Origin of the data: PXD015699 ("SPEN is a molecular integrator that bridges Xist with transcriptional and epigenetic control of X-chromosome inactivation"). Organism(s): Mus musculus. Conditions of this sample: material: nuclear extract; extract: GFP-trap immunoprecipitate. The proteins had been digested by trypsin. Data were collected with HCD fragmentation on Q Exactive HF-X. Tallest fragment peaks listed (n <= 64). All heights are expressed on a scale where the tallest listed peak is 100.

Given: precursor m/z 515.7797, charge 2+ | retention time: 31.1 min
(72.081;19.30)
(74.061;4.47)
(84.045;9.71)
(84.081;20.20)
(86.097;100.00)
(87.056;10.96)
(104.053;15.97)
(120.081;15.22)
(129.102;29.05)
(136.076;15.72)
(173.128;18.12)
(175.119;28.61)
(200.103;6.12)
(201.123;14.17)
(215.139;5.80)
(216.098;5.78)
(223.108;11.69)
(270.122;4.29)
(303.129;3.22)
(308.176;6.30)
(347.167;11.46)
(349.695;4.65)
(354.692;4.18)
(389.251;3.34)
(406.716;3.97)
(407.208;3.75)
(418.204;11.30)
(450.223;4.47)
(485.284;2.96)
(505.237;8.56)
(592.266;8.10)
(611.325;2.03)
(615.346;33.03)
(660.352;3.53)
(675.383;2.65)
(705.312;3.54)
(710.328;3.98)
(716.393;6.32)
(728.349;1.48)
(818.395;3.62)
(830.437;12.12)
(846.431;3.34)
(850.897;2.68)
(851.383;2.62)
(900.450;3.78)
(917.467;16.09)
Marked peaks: y1 at 175.12, y3 at 389.25, y5 at 615.35, y5²⁺ at 308.18, y6 at 716.39, y7 at 830.44, y8 at 917.47, b2 at 201.12, y6-H2O²⁺ at 349.70, y7-H2O²⁺ at 406.72, y7-NH3²⁺ at 407.21, y8-NH3 at 900.45, a2 at 173.13, LT internal at 215.14, NT internal at 216.10, SNT internal at 303.13, imm. T at 74.06, imm. E-H2O at 84.05, imm. L/I at 86.10, imm. N at 87.06
Peptide matches:
  ISNTPELTR [very high, 99%]
Formula: C43H75N13O16 | Monoisotopic mass: 1029.5455 Da | Share of listed intensity explained: 57% | From protein: Breast cancer type 1 susceptibility protein homolog (Brca1, P48754) | Order not shown by the fragments: P5-E6, L7-T8